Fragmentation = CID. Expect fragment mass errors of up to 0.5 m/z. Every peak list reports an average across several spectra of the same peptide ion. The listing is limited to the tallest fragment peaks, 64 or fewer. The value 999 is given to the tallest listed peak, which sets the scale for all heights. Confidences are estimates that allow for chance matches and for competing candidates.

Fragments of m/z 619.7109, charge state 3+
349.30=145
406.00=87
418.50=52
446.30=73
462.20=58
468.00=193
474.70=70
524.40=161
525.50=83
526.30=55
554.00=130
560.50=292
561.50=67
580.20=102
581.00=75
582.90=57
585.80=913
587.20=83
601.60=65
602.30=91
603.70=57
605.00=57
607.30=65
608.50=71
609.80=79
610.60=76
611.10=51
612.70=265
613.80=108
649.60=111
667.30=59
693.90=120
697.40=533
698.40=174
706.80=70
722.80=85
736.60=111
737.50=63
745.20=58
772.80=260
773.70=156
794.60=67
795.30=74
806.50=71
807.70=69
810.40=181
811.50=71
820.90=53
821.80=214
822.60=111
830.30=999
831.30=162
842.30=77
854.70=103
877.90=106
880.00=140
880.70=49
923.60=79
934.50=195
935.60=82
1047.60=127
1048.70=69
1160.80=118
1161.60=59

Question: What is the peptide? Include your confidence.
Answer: VVAVRPAIQILHNTGLR - 99%

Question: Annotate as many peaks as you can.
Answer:
mz,ion
446.30,y4
560.50,y5
697.40,y6
349.30,y6^2
810.40,y7
406.00,y7^2
923.60,y8
462.20,y8^2
582.90,y10^2
745.20,y13^2
794.60,y14^2
830.30,y15^2
554.00,y15^3
880.00,y16^2
806.50,b8
934.50,b9
468.00,b9^2
1047.60,b10
1160.80,b11
649.60,b12^2
842.30,b16^2
524.40,b10^2 or b15^3
561.50,y5 13C
698.40,y6 13C
811.50,y7 13C
935.60,b9 13C
1048.70,b10 13C

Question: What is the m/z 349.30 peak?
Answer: You are looking at y6^2 at m/z 349.30, which corresponds to the last 6 residues (HNTGLR), charge 2+.

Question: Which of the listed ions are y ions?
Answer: y4, y5, y6, y7, y8, y10, y13, y14, y15 and y16.

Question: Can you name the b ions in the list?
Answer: b8, b9, b10, b11, b12 and b16.